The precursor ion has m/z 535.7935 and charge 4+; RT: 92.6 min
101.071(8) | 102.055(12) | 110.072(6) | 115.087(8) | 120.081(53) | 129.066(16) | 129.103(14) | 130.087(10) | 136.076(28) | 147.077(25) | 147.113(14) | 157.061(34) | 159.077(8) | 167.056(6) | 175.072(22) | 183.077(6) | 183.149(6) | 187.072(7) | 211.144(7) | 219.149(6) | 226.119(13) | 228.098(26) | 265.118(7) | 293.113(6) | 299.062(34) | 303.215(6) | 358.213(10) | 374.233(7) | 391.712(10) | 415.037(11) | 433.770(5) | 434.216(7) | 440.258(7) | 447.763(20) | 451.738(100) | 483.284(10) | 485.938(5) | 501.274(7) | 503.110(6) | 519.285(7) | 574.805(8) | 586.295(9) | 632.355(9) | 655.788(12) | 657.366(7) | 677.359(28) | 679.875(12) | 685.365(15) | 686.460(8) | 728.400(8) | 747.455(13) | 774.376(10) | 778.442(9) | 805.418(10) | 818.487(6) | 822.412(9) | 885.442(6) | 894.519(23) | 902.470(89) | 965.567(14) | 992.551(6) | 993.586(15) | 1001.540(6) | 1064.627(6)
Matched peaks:
101.071 → Q immonium
102.055 → E immonium
120.081 → F immonium
129.103 → y1-H2O
130.087 → y1-NH3
147.077 → a2
147.113 → y1
157.061 → b2-H2O
159.077 → SA internal
175.072 → b2
183.149 → PL-CO internal
211.144 → PL internal
226.119 → PQ internal
228.098 → b3-H2O
303.215 → y2
358.213 → PLF internal
391.712 → b8²⁺
451.738 → y8²⁺
485.938 → y13³⁺
501.274 → y9²⁺
519.285 → y4
574.805 → y10²⁺
586.295 → b6
632.355 → y17³⁺
657.366 → a7
677.359 → y6
679.875 → y12²⁺
685.365 → b7
728.400 → y13²⁺
805.418 → y7
885.442 → y8-NH3
902.470 → y8
992.551 → b10
1001.540 → y9
Plausible peptides:
1) SSAPSRVPPLFVPQGTSERK | confident, 99%
Chemical formula: C94H154N28O29
Monoisotopic mass: 2139.1437 Da
Precursor error: +0.6 ppm
Share of listed intensity explained: 65%
Bond coverage: 13 of 19
Source protein: Protein mono-ADP-ribosyltransferase PARP12 (PARP12, Q9H0J9)
Neutral mass: 2139.145 Da

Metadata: The sample originates from Homo sapiens. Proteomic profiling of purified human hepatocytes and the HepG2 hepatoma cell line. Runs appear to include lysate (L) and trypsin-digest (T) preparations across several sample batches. Experimental condition: method: Q Exactive, LC-MS/MS. Peptides were produced with trypsin as the protease. Fragmentation method: HCD.